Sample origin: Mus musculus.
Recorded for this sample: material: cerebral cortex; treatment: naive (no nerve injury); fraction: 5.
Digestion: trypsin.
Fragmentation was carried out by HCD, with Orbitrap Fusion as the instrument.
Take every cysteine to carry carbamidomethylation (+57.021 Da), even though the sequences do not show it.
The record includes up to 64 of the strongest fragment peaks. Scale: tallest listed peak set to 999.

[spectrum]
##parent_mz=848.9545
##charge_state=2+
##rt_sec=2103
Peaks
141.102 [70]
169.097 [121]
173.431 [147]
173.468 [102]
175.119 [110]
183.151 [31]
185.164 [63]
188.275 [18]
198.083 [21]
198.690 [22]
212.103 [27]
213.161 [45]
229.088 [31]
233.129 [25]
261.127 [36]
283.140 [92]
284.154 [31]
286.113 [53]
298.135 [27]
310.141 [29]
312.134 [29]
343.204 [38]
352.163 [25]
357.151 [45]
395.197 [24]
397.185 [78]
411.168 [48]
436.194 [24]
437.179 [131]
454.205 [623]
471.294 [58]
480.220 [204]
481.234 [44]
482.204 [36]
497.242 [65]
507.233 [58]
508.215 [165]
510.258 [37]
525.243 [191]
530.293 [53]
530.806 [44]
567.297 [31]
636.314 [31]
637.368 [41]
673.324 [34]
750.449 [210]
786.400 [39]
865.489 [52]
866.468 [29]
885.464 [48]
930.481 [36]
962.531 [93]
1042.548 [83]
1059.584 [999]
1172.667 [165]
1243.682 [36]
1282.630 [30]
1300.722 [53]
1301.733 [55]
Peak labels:
mz,ion
175.119,y1 +R
637.368,y5
750.449,y6 +L
865.489,y7 +D
962.531,y8 +P
1059.584,y9 +P
530.293,y9++
1172.667,y10 +L
1300.722,y12 +GA
169.097,b2 +(+26.02)-AA
283.140,b3 +N
397.185,b4 +N
454.205,b5 +G
525.243,b6 +A
436.194,b5-H2O
437.179,b5-NH3
507.233,b6-H2O
508.215,b6-NH3
1042.548,b11-H2O
141.102,a2
185.164,internal IV-CO
213.161,internal IV
286.113,internal NNG
310.141,internal PPD
357.151,internal ANNG
510.258,internal PPDLS
673.324,internal PPDLSY
1301.733,y12 iso1
Candidates, best first:
1. (+26.02)-AANNGALPPDLSYIVR (0.85)
2. other (0.15)
Modified residues: an acetaldehyde adduct on the N-terminus
Backbone bonds with an ion: 11 of 15
Protein's organism: Mus musculus
Measured neutral mass: 1695.894 Da
Stretches of unproven order: A1-A2, S12-V15